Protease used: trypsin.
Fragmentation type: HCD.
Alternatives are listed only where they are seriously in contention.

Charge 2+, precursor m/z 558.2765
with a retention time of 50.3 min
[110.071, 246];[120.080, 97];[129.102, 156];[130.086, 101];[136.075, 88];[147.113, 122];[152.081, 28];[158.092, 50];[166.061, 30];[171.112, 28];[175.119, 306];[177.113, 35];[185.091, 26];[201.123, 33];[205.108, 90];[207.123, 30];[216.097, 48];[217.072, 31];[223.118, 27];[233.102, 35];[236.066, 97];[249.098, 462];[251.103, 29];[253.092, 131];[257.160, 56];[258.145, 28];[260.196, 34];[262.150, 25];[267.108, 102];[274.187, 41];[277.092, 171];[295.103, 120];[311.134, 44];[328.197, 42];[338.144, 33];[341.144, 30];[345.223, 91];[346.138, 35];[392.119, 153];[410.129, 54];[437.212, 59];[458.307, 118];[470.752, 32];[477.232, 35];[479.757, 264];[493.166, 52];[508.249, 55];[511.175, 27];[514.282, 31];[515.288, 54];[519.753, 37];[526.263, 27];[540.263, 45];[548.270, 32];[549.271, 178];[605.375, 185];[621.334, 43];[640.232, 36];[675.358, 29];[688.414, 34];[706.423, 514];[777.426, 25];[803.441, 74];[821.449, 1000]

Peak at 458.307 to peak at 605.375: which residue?
For a gap of 147.068, the match is phenylalanine (F), with residue mass 147.068.

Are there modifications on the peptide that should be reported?
Yes, the following: acetylation on the N-terminus.

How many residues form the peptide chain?
Residues: 9.

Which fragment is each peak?
175.119 = y1 +R, 274.187 = y2 +V, 345.223 = y3 +A, 458.307 = y4 +L, 605.375 = y5 +F, 706.423 = y6 +T, 821.449 = y7 +D, 479.757 = y8^2 +H, 295.103 = b2 +[+42.0106]-DH, 410.129 = b3 +D, 511.175 = b4 +T, 158.092 = y1-NH3, 257.160 = y2-NH3, 328.197 = y3-NH3, 688.414 = y6-H2O, 803.441 = y7-H2O, 470.752 = y8-H2O^2, 277.092 = b2-H2O, 392.119 = b3-H2O, 493.166 = b4-H2O, 640.232 = b5-H2O, 267.108 = a2, 549.271 = precursor-H2O^2, 171.112 = internal-AV, 253.092 = internal-HD, 477.232 = internal-DTFL, 110.071 = immonium H, 120.080 = immonium F

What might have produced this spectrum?
[+42.0106]-DHDTFLAVR (prob. 99%)

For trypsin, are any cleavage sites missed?
No.

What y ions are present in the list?
y1, y2, y3, y4, y5, y6, y7 and y8.

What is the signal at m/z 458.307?
The ion at m/z 458.307 is y4, corresponding to the last 4 residues (LAVR), charge 1+.